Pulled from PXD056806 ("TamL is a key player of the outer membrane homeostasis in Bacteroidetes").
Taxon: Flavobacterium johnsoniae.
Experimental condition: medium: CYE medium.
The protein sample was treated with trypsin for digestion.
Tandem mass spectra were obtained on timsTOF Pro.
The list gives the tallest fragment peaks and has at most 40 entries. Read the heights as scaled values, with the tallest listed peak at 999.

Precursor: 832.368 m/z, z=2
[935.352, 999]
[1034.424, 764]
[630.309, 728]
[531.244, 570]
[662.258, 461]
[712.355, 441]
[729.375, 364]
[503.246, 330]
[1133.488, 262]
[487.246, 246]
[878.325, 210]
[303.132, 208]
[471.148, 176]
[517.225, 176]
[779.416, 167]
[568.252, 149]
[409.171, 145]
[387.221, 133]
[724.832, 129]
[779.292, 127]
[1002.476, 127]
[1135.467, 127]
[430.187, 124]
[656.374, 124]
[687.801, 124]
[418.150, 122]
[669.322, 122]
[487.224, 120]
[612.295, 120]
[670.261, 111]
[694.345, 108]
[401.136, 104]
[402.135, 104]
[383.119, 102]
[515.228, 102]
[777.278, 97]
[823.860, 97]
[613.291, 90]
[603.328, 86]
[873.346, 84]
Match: TNSDIVVGTDPDC(cam)DR
How sure: confident, 99%
Elemental formula: C65H106N20O29S | Calculated mass: 1662.7155 Da | Bond coverage: 9 of 14
Assigned peaks:
662.26: y5
777.28: y6
878.33: y7
935.35: y8
1034.42: y9
1133.49: y10
724.83: y13++
303.13: b3
418.15: b4
531.24: b5
630.31: b6
729.38: b7
1002.48: b10
401.14: b4-NH3
612.30: b6-H2O
613.29: b6-NH3
712.36: b7-NH3
503.25: a5
823.86: precursor-NH3++